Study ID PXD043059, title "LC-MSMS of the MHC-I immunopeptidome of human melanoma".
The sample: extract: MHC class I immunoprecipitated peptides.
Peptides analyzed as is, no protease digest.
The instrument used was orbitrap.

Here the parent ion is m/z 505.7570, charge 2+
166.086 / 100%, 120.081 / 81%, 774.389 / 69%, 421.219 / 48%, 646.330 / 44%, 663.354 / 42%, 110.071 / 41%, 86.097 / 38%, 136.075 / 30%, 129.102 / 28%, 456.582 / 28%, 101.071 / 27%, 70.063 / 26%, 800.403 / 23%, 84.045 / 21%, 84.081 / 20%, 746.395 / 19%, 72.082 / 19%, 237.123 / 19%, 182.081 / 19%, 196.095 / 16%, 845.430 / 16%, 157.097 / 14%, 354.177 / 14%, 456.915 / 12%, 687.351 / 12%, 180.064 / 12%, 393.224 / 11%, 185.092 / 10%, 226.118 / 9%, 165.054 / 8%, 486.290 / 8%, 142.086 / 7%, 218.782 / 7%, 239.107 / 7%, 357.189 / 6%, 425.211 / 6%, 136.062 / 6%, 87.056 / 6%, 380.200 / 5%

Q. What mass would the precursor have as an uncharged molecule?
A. First m/z − 1.00728, then × 2: 1009.499 Da.

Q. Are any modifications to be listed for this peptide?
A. No, nothing to report.

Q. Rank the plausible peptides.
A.
1. SPVHPQQAF, probability 0.99

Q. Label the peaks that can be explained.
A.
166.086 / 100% y1, 120.081 / 81% immonium F, 774.389 / 69% b7, 421.219 / 48% b4, 646.330 / 44% b6, 663.354 / 42% n/a, 110.071 / 41% immonium H, 86.097 / 38% n/a, 136.075 / 30% n/a, 129.102 / 28% n/a, 456.582 / 28% n/a, 101.071 / 27% immonium Q, 70.063 / 26% n/a, 800.403 / 23% n/a, 84.045 / 21% immonium Q-NH3, 84.081 / 20% n/a, 746.395 / 19% a7, 72.082 / 19% immonium V, 237.123 / 19% y2, 182.081 / 19% n/a, 196.095 / 16% n/a, 845.430 / 16% b8, 157.097 / 14% a2, 354.177 / 14% internal PQQ, 456.915 / 12% n/a, 687.351 / 12% n/a, 180.064 / 12% n/a, 393.224 / 11% a4, 185.092 / 10% b2, 226.118 / 9% internal PQ, 165.054 / 8% n/a, 486.290 / 8% n/a, 142.086 / 7% n/a, 218.782 / 7% n/a, 239.107 / 7% n/a, 357.189 / 6% n/a, 425.211 / 6% internal PQQA, 136.062 / 6% n/a, 87.056 / 6% n/a, 380.200 / 5% n/a